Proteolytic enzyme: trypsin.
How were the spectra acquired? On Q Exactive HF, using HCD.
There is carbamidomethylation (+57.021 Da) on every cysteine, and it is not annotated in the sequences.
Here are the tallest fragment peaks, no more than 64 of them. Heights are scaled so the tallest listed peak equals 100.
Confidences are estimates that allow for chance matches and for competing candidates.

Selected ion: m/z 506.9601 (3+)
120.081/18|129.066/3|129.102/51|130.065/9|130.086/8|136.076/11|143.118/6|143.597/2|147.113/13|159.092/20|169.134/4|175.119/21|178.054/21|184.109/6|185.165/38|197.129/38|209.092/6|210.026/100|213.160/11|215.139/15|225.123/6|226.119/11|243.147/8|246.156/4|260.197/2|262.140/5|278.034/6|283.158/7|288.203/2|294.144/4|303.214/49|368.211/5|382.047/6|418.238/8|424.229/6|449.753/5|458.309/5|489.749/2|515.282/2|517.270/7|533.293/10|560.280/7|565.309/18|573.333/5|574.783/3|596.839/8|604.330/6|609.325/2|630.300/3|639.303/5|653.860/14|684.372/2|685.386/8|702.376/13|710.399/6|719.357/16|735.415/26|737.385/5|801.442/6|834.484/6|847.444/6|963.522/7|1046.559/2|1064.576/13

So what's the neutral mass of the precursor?
1517.858 Da, calculated as (m/z − 1.00728) × 3.

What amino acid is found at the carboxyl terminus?
The residue is arginine (R).

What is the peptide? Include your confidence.
VLNKTEVGLFDKR
How sure: 0.99

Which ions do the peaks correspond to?
imm. F	120.081
y2-NH3²⁺	143.597
y1	175.119
a2	185.165
b2	213.160
y4²⁺	283.158
y2	303.214
y6²⁺	368.211
y3	418.238
y4	565.309
y10²⁺	596.839
y11²⁺	653.860
b6	685.386
y12²⁺	710.399
y6	735.415
y7	834.484
y8	963.522
y9-H2O	1046.559
y9	1064.576
Further peaks fit a co-eluting peptide: NPVEDGILR, 2+, precursor 506.78. Ions: y2 288.203, y4 458.309, y5 573.333, y6 702.376, y7 801.442